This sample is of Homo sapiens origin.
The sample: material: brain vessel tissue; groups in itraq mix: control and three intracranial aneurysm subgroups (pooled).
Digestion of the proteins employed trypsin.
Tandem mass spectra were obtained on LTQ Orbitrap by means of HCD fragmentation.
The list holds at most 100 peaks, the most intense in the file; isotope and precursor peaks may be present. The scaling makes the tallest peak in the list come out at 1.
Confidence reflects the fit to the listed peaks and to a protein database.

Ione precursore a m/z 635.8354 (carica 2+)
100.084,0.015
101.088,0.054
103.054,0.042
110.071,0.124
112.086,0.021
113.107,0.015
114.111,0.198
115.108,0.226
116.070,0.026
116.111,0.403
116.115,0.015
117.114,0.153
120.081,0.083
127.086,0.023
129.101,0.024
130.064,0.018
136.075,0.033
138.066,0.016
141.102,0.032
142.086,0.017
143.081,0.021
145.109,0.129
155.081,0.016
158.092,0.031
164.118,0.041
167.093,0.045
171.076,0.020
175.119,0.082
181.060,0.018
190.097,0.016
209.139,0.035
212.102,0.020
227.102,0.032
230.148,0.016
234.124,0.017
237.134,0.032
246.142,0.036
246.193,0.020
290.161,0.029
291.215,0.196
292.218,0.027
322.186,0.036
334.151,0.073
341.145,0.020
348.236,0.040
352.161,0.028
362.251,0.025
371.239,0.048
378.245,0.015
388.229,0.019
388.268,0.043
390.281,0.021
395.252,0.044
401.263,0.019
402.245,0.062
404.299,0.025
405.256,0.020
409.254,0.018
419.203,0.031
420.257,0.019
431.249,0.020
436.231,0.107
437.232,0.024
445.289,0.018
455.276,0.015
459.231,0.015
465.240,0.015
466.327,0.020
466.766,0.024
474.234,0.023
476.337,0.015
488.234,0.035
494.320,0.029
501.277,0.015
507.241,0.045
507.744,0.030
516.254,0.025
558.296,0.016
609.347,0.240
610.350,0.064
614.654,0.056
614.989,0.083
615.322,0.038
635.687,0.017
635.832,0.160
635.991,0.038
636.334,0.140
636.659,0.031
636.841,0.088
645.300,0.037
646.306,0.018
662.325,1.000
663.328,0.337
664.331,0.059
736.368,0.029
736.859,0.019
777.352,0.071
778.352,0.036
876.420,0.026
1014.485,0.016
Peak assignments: y1 +R = 175.119, y2 +F = 322.186, y3 +N = 436.231, y5 +PE = 662.325, y6 +D = 777.352, y7 +V = 876.420, y8²⁺ +H = 507.241, b2 +(itraq4)-LH = 395.252, b3 +V = 494.320, b4 +D = 609.347, y1-NH3 = 158.092, y3-NH3 = 419.203, y5-NH3 = 645.300, a3 = 466.327, precursor²⁺ = 635.832, int(HV-CO) = 209.139, int(PE) = 227.102, int(HV) = 237.134, int(PEN) = 341.145, int(HVD) = 352.161, imm H = 110.071, imm R-NH3 = 112.086, imm F = 120.081, whole tag = 145.109, tag reporter = 114.111, tag reporter = 115.108, tag reporter = 116.111, tag reporter = 116.115, tag reporter = 117.114, y3 iso1 = 437.232, y8²⁺ iso1 = 507.744, b4 iso1 = 610.350, precursor²⁺ iso1 = 636.334, precursor²⁺ iso2 = 636.841, y5-NH3 iso1 = 646.306, y5 iso1 = 663.328, y5 iso2 = 664.331, y6 iso1 = 778.352
Interpretation: (itraq4)-LHVDPENFR (0.99)
Formula: C54[13C]3H87N16[15N]O16
Monoisotopic mass: 1269.6588 Da
Precursor mass error: -2.0 ppm
Intensity explained: 70%
Neutral mass: 1269.656 Da
Residues the ladder does not order: P5-E6